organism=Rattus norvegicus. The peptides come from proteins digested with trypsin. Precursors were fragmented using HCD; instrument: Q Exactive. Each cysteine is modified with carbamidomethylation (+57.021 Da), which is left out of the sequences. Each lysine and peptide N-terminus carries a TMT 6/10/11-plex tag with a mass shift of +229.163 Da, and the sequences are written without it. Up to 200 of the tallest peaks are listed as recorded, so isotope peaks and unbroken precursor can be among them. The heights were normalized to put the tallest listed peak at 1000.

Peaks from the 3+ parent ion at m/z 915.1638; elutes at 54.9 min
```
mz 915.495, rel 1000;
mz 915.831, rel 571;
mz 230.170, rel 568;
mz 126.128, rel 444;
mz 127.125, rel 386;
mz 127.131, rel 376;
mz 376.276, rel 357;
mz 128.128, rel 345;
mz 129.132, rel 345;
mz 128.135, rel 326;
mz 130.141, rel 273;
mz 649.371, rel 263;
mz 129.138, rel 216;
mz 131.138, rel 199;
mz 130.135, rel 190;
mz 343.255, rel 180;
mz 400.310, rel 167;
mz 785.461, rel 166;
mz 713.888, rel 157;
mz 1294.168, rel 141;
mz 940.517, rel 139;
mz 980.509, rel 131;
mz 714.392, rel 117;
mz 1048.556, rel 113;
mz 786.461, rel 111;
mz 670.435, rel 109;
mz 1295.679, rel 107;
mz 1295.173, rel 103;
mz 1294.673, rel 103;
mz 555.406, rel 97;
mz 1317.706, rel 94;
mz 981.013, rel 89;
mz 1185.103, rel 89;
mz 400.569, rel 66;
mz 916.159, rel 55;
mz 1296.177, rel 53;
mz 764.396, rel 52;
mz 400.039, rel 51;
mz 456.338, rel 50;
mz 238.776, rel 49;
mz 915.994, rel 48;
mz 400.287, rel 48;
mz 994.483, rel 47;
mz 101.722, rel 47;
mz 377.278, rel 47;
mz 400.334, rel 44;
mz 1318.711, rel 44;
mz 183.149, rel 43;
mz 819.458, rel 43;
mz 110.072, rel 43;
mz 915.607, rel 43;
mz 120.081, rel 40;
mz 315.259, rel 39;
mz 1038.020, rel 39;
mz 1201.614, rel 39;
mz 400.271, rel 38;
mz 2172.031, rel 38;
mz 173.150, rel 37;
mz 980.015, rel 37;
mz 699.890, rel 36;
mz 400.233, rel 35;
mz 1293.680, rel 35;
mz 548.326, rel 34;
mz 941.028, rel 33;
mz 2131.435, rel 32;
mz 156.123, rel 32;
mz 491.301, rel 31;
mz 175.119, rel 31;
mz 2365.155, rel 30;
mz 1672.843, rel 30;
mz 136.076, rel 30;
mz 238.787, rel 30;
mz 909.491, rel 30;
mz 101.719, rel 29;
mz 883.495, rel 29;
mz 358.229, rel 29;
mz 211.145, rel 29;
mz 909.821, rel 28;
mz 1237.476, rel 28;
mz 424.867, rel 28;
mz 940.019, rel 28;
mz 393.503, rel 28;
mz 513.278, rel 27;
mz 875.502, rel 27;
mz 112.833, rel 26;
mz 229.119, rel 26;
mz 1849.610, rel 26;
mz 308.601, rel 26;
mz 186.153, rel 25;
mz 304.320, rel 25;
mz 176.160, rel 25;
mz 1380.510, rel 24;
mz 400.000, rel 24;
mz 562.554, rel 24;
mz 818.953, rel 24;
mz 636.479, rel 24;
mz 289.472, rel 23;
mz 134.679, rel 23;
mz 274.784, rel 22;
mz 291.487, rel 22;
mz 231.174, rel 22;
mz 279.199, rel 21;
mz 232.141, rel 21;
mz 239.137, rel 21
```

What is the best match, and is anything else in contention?
LLVDDERGVAEPLLETDTGDK - 99%

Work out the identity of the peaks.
{"230.170": "cleaved tag", "126.128": "tag reporter", "127.125": "tag reporter", "127.131": "tag reporter", "376.276": "y1", "128.128": "tag reporter", "129.132": "tag reporter", "128.135": "tag reporter", "130.141": "tag reporter", "649.371": "y4", "129.138": "tag reporter", "131.138": "tag reporter", "130.135": "tag reporter", "343.255": "b1", "785.461": "b5", "713.888": "b11^2", "714.392": "b11^2 M+1", "786.461": "b5 M+1", "670.435": "b4", "555.406": "b3", "1317.706": "y10", "764.396": "y5", "456.338": "b2", "994.483": "y7", "377.278": "y1 M+1", "1318.711": "y10 M+1", "819.458": "b13^2 M+1", "315.259": "a1", "2172.031": "y18-17", "980.015": "y16^2", "548.326": "y3", "491.301": "y2", "909.491": "precursor-17^3", "909.821": "precursor-17^3 M+1", "940.019": "b15^2", "875.502": "b14^2", "818.953": "b13^2", "231.174": "cleaved tag M+1"}

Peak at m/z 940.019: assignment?
m/z: 940.019 | Ion: b15^2 | Description: the first 15 residues (LLVDDERGVAEPLLE), charge 2+

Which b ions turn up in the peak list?
b1, b2, b3, b4, b5, b11, b13, b14 and b15.

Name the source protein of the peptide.
Alpha-mannosidase (Man2b1, F7FG85), residues 828 to 848.